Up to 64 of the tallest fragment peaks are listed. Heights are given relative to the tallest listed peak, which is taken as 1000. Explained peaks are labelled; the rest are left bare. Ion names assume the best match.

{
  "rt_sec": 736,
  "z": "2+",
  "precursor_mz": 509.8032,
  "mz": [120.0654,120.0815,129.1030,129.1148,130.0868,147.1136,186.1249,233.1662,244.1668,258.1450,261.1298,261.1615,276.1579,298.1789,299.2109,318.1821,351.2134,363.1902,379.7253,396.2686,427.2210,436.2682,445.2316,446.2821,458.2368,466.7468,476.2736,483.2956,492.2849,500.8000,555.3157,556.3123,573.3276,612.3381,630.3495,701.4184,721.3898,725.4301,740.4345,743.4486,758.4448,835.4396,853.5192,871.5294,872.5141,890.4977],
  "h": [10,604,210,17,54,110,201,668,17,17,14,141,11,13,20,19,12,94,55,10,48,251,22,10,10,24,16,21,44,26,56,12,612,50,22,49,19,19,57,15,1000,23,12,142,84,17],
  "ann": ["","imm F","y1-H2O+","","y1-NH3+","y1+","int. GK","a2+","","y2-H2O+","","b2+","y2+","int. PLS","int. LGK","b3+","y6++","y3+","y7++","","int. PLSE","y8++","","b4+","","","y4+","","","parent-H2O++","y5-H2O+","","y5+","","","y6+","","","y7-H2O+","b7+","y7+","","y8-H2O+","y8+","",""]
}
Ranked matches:
1. FLGKPLSEK: 99%
Molecular formula: C48H79N11O13; Precursor mass error: +5.9 ppm; Matched intensity: 91%; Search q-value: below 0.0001; Protein: NADH:ubiquinone oxidoreductase (C3Y92_00840, A0A4V0YQC9); Position in protein: 562-570; Residues the ladder does not order: none

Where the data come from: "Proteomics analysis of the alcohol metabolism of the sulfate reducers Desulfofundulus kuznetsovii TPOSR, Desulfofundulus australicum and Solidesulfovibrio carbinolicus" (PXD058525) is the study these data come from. The sample: material: cells; genotype: wild type; treatment: electron donor: ethanol; dose: 20 mM; medium: sulfate basal medium with cobalt and vitamin B12; time: mid-exponential phase. Enzyme used for proteolysis: trypsin. Data were collected with HCD fragmentation on Orbitrap Exploris 480.